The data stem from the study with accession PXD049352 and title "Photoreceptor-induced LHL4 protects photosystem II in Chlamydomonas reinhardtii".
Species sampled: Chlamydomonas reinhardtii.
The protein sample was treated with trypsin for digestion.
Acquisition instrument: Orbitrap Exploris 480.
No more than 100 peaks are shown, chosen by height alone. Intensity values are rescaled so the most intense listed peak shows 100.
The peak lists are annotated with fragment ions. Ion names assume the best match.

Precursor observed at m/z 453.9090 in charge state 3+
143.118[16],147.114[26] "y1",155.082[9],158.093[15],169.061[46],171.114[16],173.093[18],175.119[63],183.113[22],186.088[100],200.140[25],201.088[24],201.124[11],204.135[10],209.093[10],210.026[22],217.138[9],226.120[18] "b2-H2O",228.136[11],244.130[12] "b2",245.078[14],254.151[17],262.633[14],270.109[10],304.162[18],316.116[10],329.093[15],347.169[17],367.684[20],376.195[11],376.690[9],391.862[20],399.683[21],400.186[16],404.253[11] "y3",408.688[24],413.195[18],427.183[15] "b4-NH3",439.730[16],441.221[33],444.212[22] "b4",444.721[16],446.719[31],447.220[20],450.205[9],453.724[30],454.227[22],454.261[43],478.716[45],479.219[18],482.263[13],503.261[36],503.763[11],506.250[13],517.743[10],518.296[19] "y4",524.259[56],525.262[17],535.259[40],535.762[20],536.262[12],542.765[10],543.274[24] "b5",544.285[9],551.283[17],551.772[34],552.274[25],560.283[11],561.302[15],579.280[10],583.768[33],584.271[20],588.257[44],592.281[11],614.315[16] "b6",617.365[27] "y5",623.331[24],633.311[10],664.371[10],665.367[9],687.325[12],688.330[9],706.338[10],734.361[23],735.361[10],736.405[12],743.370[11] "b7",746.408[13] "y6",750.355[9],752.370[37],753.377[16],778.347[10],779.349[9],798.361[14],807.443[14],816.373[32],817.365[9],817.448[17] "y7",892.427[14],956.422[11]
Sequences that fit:
1) KDEAVAEVNKEK [probable, 90%]
PTMs: none | Elemental formula: C57H98N16O22 | Intensity explained: 12% | Species: Chlamydomonas reinhardtii | Observed mass: 1358.705 Da | Residues whose order the peaks leave open: K1-D2, E3-A4, K10-E11